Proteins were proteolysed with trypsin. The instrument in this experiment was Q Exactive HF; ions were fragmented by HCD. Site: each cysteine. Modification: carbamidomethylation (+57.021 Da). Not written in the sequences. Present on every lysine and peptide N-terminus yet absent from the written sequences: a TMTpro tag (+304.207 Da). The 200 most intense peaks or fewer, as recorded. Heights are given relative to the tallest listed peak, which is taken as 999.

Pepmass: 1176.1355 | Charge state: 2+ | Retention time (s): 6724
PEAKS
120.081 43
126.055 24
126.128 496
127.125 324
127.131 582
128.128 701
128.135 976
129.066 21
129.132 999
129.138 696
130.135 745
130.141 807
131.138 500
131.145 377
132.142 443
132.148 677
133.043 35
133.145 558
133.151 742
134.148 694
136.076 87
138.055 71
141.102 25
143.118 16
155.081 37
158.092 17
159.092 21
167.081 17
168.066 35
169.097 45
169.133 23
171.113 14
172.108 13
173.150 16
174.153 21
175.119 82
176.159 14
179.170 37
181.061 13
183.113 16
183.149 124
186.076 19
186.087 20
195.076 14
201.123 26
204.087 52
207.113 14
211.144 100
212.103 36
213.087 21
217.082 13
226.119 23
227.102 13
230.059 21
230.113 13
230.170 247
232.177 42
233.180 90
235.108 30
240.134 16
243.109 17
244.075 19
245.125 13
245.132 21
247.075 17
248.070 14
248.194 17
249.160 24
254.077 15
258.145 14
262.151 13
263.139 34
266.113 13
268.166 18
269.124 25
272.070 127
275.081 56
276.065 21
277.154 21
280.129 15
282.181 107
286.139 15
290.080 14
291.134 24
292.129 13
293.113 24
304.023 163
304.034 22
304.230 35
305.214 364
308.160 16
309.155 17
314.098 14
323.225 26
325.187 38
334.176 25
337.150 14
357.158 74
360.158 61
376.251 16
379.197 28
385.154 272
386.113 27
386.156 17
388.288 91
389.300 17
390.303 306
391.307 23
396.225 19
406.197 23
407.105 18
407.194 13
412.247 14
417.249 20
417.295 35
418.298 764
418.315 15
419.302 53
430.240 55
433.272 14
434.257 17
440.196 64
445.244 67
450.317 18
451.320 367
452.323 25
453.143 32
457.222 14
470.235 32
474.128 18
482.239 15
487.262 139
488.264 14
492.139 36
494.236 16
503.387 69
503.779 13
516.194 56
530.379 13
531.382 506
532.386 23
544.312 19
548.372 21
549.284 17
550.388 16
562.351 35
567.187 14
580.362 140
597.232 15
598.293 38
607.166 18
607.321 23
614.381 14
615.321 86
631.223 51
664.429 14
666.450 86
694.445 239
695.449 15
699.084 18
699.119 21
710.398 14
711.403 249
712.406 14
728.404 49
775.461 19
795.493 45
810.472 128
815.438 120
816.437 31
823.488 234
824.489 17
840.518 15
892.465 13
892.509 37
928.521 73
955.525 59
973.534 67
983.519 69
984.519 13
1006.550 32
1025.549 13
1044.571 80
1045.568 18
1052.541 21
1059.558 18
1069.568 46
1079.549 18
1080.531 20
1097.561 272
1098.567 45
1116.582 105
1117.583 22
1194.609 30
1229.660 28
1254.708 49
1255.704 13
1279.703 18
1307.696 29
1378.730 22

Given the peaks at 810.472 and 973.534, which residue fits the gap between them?
The step is 163.062; tyrosine (Y) has residue mass 163.063 and matches it.

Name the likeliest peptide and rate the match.
LLYECNPIAYVMEK (confidence 0.99)

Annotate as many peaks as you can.
y1: 451.320
y2: 580.362
y3: 711.403
y4: 810.472
y5: 973.534
y6: 1044.571
y8: 1254.708
b1: 418.298
b2: 531.382
b3: 694.445
b4: 823.488
b5: 983.519
b6: 1097.561
b7: 1194.609
b8: 1307.696
b9: 1378.730
y2-H2O: 562.351
y5-H2O: 955.525
b6-H2O: 1079.549
b6-NH3: 1080.531
a1: 390.303
a2: 503.387
a3: 666.450
a4: 795.493
a6: 1069.568
a8: 1279.703
PI-CO internal: 183.149
AY-CO internal: 207.113
PI internal: 211.144
NP internal: 212.103
AY internal: 235.108
LY-CO internal: 249.160
YV internal: 263.139
EC-H2O internal: 272.070
CN internal: 275.081
LY internal: 277.154
PIA internal: 282.181
EC internal: 290.080
YE internal: 293.113
NPI internal: 325.187
AYV internal: 334.176
VME internal: 360.158
NPIA internal: 396.225
LYE internal: 406.197
PIAY internal: 445.244
YEC internal: 453.143
PIAYV internal: 544.312
YECN internal: 567.187
Imm-C(cam): 133.043
Imm-Y: 136.076
tag ion: 305.214
reporter ion: 126.128
reporter ion: 127.125
reporter ion: 127.131
reporter ion: 128.128
reporter ion: 128.135
reporter ion: 129.132
reporter ion: 129.138
reporter ion: 130.135
reporter ion: 130.141
reporter ion: 131.138
reporter ion: 131.145
reporter ion: 132.142
reporter ion: 132.148
reporter ion: 133.145
reporter ion: 133.151
reporter ion: 134.148
a1 M+1: 391.307
b1 M+1: 419.302
y1 M+1: 452.323
b2 M+1: 532.386
b3 M+1: 695.449
y3 M+1: 712.406
b4 M+1: 824.489
b5 M+1: 984.519
y6 M+1: 1045.568
b6 M+1: 1098.567
y8 M+1: 1255.704

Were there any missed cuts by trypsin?
None.

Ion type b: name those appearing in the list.
b1, b2, b3, b4, b5, b6, b7, b8 and b9.

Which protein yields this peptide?
Fructose-1,6-bisphosphatase 1 (Fbp1, P19112), residues 278 to 291.